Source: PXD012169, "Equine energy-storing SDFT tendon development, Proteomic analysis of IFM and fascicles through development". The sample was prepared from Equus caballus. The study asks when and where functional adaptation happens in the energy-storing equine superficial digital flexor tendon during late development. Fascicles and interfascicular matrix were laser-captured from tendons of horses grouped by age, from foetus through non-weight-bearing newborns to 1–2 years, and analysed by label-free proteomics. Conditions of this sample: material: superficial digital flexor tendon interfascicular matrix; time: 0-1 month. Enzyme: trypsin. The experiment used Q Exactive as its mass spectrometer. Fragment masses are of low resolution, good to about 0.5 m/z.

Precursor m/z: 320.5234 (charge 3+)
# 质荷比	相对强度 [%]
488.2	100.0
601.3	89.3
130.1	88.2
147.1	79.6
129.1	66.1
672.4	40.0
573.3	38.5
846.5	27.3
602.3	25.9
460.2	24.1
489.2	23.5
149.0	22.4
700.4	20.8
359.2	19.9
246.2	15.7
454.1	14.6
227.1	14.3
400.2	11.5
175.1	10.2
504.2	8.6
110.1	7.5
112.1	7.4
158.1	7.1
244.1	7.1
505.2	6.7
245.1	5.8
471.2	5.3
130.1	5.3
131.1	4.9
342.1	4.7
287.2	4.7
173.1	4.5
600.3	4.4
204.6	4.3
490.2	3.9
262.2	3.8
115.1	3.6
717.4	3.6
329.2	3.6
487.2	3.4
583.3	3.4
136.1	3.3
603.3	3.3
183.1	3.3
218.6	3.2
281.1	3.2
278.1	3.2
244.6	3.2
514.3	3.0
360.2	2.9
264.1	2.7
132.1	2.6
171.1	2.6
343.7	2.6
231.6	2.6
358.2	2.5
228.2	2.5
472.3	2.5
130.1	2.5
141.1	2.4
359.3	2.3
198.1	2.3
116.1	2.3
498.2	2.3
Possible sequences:
#1 SATVQINVK (confidence 80%)
#2 SATVIQNVK (confidence 10%)
The peaks leave doubt about the order of one residue pair.
Annotated peaks for the leading candidate:
147.1  y1
246.2  y2
601.3  y5
700.4  y6
359.2  b4
487.2  b5
244.1  b5 2+
600.3  b6
129.1  y1-H2O
130.1  y1-NH3
602.3  y5 isotope